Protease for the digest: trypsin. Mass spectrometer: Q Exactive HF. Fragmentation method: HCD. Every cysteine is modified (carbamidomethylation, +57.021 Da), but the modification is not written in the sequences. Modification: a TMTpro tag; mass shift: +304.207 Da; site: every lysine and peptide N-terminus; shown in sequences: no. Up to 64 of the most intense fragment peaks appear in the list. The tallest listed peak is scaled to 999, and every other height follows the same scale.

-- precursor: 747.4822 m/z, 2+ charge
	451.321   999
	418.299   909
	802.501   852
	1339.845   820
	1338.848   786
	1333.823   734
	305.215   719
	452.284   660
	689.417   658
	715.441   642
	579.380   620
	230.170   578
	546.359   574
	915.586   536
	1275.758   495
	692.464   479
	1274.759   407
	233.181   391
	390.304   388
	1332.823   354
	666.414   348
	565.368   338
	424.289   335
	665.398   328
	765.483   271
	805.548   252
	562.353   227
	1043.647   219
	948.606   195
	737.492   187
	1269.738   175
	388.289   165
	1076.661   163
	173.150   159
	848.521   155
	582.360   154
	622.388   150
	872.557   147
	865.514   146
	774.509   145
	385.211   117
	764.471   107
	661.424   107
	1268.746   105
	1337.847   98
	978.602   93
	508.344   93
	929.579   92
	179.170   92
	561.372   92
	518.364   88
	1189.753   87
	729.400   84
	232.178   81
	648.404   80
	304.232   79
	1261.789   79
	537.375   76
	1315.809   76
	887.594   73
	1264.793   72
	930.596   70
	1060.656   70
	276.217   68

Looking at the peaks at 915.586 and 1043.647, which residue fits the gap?
The gap comes to 128.061. The residue that fits is glutamine (Q), residue mass 128.059.

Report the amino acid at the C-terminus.
Lysine, K.

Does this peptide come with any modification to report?
Modified: yes (methylation on E3).

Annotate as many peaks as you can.
451.321 is y1 +K | 579.380 is y2 +Q | 692.464 is y3 +I | 805.548 is y4 +L | 948.606 is y5 +E(me) | 1076.661 is y6 +Q | 418.299 is b1 +L | 546.359 is b2 +Q | 689.417 is b3 +E(me) | 802.501 is b4 +L | 915.586 is b5 +I | 1043.647 is b6 +Q | 561.372 is y2-H2O | 562.353 is y2-NH3 | 930.596 is y5-H2O | 390.304 is a1 | 518.364 is a2 | 661.424 is a3 | 774.509 is a4 | 887.594 is a5 | 385.211 is QE(me)L internal | 305.215 is whole tag

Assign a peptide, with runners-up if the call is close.
1) LQE(me)LIQK (good, 90%)

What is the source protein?
Importin-5 (IPO5, O00410), residues 497 to 503.